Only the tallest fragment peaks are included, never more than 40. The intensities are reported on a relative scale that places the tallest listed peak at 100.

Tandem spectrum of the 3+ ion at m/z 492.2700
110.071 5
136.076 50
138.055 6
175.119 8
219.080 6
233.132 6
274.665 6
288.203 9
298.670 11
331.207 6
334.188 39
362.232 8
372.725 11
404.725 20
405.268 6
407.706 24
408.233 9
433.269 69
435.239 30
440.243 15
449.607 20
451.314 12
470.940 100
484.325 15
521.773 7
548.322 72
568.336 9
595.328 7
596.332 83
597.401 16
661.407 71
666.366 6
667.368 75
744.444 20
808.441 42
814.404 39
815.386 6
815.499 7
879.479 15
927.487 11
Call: [iTRAQ8plex]-GAYAM[Oxidation]LLM[Oxidation]LR
Posterior probability: 0.99
Not ruled out: -
Modifications: an iTRAQ 8-plex tag on the N-terminus, oxidation on M5 and oxidation on M8
Error: -7.4 ppm
Matched intensity: 82%
Backbone bonds with an ion: 9 of 9
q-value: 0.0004
Organism: Phaeodactylum tricornutum
Neutral mass: 1473.788 Da
Peak assignments:
imm Y: 136.076
y1: 175.119
internal AM[Oxidation]: 219.080
y4²⁺: 274.665
y2: 288.203
y5²⁺: 331.207
b1: 362.232
y6-CH4SO²⁺: 372.725
y6²⁺: 404.725
b2: 433.269
y3: 435.239
y7²⁺: 440.243
parent-CH4SO³⁺: 470.940
y4-CH4SO: 484.325
y8²⁺: 521.773
y4: 548.322
a3: 568.336
b3: 596.332
y5: 661.407
b4: 667.368
y6-CH4SO: 744.444
y6: 808.441
b5: 814.404
y7: 879.479
b6: 927.487

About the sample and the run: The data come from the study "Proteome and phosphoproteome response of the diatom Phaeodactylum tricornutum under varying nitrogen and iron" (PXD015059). The specimen is from Phaeodactylum tricornutum. The sample: material: cells. The proteins underwent trypsin digestion. Instrument used: LTQ Orbitrap Velos.